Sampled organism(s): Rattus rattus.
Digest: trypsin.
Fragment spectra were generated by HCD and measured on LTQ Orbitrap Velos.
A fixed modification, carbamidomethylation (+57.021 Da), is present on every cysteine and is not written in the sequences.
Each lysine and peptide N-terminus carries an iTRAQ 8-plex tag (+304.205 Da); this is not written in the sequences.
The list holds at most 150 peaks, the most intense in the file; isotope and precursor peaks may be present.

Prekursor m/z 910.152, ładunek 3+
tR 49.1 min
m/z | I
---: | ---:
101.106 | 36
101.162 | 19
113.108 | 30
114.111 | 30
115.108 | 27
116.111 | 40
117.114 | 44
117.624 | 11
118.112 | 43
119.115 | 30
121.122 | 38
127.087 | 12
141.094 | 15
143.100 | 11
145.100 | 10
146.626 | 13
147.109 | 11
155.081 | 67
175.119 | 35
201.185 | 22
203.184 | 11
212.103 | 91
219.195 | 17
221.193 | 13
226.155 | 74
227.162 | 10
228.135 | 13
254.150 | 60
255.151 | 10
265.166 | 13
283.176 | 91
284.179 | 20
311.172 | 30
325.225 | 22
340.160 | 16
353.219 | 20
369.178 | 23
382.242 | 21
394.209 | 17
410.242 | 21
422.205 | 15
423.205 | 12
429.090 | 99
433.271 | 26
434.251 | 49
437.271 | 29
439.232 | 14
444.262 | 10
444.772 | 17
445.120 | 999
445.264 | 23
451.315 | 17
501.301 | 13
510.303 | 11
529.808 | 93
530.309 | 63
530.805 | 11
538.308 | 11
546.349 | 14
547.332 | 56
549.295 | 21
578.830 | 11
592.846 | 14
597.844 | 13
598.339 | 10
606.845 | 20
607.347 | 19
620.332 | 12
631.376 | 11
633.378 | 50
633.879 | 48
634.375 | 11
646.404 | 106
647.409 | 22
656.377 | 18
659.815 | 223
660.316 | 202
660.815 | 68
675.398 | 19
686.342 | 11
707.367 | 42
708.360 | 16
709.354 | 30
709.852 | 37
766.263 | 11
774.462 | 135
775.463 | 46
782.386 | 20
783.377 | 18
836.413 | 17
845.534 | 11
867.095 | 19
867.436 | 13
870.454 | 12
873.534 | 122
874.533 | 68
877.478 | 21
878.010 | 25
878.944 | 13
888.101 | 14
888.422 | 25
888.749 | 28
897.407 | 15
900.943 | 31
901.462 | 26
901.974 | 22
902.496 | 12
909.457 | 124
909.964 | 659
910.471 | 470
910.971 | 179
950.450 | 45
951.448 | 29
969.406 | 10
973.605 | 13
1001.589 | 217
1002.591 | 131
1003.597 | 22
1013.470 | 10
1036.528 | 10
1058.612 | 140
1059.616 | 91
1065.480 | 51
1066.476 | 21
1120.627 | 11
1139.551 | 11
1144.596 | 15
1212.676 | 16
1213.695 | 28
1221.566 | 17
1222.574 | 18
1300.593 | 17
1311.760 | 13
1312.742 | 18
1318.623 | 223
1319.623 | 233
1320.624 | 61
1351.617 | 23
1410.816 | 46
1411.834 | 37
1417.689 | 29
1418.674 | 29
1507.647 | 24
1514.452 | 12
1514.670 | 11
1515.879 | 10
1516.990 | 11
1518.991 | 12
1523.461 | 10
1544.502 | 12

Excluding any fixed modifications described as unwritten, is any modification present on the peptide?
No, there is none to report.

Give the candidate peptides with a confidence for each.
ELVQVQGPGVVPGVDNESASSSIR
Confidence in the match: confident

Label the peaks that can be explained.
175.119 (y1) | 549.295 (y5) | 620.332 (y6) | 707.367 (y7) | 836.413 (y8) | 950.450 (y9) | 1065.480 (y10) | 1221.566 (y12) | 1318.623 (y13) | 659.815 (y13(2+)) | 1417.689 (y14) | 709.354 (y14(2+)) | 434.251 (b1) | 547.332 (b2) | 646.404 (b3) | 774.462 (b4) | 873.534 (b5) | 1001.589 (b6) | 1058.612 (b7) | 1212.676 (b9) | 1311.760 (b10) | 1410.816 (b11) | 444.262 (y4-H2O) | 1300.593 (y13-H2O) | 845.534 (a5) | 973.605 (a6) | 212.103 (internal-GPG) | 254.150 (internal-PGV) | 311.172 (internal-GPGV) | 340.160 (internal-QGPG) | 353.219 (internal-PGVV) | 369.178 (internal-PGVD) | 113.108 (reporter ion) | 114.111 (reporter ion) | 115.108 (reporter ion) | 116.111 (reporter ion) | 117.114 (reporter ion) | 118.112 (reporter ion) | 119.115 (reporter ion) | 121.122 (reporter ion) | 255.151 (internal-PGV iso1) | 647.409 (b3 iso1) | 660.316 (y13(2+) iso1) | 660.815 (y13(2+) iso2) | 708.360 (y7 iso1) | 709.852 (y14(2+) iso1) | 775.463 (b4 iso1) | 874.533 (b5 iso1) | 951.448 (y9 iso1) | 1002.591 (b6 iso1) | 1003.597 (b6 iso2) | 1059.616 (b7 iso1) | 1066.476 (y10 iso1) | 1222.574 (y12 iso1) | 1312.742 (b10 iso1) | 1319.623 (y13 iso1) | 1320.624 (y13 iso2) | 1411.834 (b11 iso1) | 1418.674 (y14 iso1)

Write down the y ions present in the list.
y1, y5, y6, y7, y8, y9, y10, y12, y13 and y14.

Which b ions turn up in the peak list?
b1, b2, b3, b4, b5, b6, b7, b9, b10 and b11.

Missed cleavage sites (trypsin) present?
None.

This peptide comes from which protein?
Proton-activated chloride channel (Pacc1, Q66H28, Rattus norvegicus), residues 33 to 56.